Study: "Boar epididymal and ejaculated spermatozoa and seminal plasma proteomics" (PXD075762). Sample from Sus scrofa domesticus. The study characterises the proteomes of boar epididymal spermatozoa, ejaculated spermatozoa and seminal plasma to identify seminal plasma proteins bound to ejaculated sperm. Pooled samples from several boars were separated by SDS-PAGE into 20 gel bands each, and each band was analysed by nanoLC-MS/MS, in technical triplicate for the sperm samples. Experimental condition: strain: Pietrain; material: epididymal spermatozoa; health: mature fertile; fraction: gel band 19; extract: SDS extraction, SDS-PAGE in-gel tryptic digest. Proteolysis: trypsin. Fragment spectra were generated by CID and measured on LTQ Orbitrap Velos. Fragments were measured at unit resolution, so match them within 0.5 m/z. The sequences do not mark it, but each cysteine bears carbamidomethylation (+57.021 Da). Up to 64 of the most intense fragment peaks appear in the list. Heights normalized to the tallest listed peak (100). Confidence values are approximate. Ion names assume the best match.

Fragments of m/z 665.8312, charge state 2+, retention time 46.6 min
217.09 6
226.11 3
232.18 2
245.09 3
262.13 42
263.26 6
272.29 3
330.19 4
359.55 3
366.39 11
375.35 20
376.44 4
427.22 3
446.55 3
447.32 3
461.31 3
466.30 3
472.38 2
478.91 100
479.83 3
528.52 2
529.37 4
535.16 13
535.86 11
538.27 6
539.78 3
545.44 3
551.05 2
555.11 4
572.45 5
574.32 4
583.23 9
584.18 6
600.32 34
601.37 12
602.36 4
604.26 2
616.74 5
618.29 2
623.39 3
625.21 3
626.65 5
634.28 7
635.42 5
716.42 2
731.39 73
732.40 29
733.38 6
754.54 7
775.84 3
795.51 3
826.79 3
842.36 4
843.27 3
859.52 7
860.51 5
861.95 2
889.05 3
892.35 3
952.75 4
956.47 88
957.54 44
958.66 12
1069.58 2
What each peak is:
mz,ion
232.18,y(2)+
466.30,y(4)+
634.28,y(6)+
731.39,y(7)+
366.39,y(7)++
956.47,y(10)+
478.91,y(10)++
1069.58,y(11)+
535.16,y(11)++
262.13,b(2)+
375.35,b(3)+
472.38,b(4)+
529.37,b(5)+
600.32,b(6)+
842.36,y(9)-NH3+
245.09,b(2)-NH3+
583.23,b(6)-NH3+ or y(12)-H2O++
376.44,b(3)+ 13C
601.37,b(6)+ 13C
732.40,y(7)+ 13C
843.27,y(9)-NH3+ 13C
957.54,y(10)+ 13C
Peptide: FNIPGAPPASM[Oxidation]GR
Chance of being right: 0.99
Modified residues: oxidation on M11
Mass error: -1.6 ppm
Explained intensity: 75%
Backbone bonds with an ion: 8 of 12
Observed mass: 1329.648 Da